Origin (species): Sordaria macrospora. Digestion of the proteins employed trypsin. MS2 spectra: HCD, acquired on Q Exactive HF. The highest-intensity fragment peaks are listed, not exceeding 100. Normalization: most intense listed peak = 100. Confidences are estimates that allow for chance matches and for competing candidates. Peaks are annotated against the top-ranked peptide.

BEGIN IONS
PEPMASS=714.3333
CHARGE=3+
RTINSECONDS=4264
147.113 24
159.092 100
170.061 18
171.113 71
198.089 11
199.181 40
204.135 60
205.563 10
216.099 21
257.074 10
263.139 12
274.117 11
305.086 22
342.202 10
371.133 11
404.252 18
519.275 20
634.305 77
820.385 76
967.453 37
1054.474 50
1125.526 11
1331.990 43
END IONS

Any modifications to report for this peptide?
No, none.

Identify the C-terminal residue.
Lysine [K].

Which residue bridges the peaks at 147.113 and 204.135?
The observed gap, 57.022, agrees with the residue mass of glycine (G), 57.021.

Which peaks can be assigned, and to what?
159.092 Imm-W, 634.305 y(6), 820.385 y(7), 171.113 b(2), 204.135 y(2), 967.453 y(8), 147.113 y(1), 216.099 internal-TN, 519.275 y(5), 404.252 y(4), 198.089 internal-TN-H2O, 274.117 internal-SW, 1125.526 y(10)

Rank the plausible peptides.
VALDSWETNASFWDDSIGK, 99%